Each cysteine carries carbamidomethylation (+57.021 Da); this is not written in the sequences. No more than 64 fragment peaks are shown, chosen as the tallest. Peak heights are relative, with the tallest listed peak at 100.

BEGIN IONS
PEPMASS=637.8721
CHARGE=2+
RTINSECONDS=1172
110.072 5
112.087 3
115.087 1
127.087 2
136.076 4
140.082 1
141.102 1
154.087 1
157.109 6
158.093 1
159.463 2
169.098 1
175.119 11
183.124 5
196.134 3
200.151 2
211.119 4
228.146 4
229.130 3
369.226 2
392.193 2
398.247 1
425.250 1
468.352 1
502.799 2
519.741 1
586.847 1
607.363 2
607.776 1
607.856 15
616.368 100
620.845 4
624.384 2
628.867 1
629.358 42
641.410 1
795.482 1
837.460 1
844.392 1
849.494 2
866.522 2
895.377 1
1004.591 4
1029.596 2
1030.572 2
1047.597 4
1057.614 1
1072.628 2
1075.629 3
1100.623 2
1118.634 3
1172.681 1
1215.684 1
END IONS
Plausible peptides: {"RAPLSVK[Carbamyl]AYAR": "90%"}
PTMs: carbamylation on K7 | Cleavages seen: 7 of 10 | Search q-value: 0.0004 | Protein match: Isocitrate dehydrogenase [NADP] (idh, A0A0S4KL79) | Protein positions: 147-157 | Organism: Candidatus Nitrospira | Observed mass: 1273.730 Da | Residues the ladder does not order: P3-L4, S5-V6, Y9-A10
Marked peaks:
R-NH3 immonium 112.087
Y immonium 136.076
y(1)-H2O+ 157.109
y(1)-NH3+ 158.093
y(1)+ 175.119
a(2)+ 200.151
b(2)-NH3+ 211.119
b(2)+ 228.146
y(2)-NH3+ 229.130
y(3)-NH3+ 392.193
b(7)++ 398.247
b(8)-NH3++ 425.250
b(6)-NH3+ 607.363
b(6)+ 624.384
prec-H2O++ 628.867
prec-NH3++ 629.358
b(7)+ 795.482
y(7)+ 837.460
b(8)-NH3+ 849.494
b(8)+ 866.522
y(9)-NH3+ 1030.572
y(9)+ 1047.597
a(10)+ 1072.628
b(10)+ 1100.623
y(10)+ 1118.634

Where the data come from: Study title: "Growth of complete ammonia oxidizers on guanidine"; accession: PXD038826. Organism: Candidatus Nitrospira inopinata. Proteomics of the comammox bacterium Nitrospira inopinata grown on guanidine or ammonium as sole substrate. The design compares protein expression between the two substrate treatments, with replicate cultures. The peptides result from digestion with trypsin. Spectra were recorded on Q Exactive HF using HCD fragmentation.